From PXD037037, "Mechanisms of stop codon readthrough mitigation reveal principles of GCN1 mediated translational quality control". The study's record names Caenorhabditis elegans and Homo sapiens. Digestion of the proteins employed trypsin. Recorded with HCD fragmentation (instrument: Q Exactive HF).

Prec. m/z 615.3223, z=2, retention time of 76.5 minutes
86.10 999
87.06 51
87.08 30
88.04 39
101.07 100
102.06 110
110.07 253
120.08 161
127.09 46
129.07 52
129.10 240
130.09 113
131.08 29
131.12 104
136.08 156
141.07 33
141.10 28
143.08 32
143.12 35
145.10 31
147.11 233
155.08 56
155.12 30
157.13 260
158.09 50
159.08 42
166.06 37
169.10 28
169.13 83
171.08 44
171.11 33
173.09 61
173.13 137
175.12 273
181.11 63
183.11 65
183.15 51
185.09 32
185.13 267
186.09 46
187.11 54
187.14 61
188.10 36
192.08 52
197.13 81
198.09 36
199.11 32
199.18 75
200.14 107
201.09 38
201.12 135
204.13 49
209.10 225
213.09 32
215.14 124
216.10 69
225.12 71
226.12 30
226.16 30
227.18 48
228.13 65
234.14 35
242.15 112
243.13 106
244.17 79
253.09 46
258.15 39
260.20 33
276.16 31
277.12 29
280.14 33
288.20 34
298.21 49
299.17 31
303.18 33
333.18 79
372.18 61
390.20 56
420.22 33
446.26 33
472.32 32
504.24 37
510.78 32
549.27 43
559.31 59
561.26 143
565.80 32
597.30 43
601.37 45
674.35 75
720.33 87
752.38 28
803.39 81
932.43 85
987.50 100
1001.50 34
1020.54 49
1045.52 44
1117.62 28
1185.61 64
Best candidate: ALLEEIGNNEK
Confidence: 0.99
Chemical formula: C52H88N14O20; Theoretical neutral mass: 1228.6299 Da; Precursor mass error: +0.1 ppm; Intensity explained: 37%; Bonds covered: 9 of 10; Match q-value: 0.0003; Protein's organism: Caenorhabditis elegans
Matched peaks:
m/z 86.10: immonium L/I
m/z 185.13: b2+
m/z 157.13: a2+
m/z 129.10: y1-H2O+
m/z 147.11: y1+
m/z 561.26: y5+
m/z 130.09: y1-NH3+
m/z 102.06: immonium E
m/z 932.43: y8+
m/z 803.39: y7+
m/z 674.35: y6+
m/z 372.18: internal-LEE
m/z 390.20: y3+
m/z 87.06: immonium N
m/z 298.21: b3+
m/z 1045.52: y9+
m/z 258.15: y2-H2O+
m/z 504.24: y4+
m/z 276.16: y2+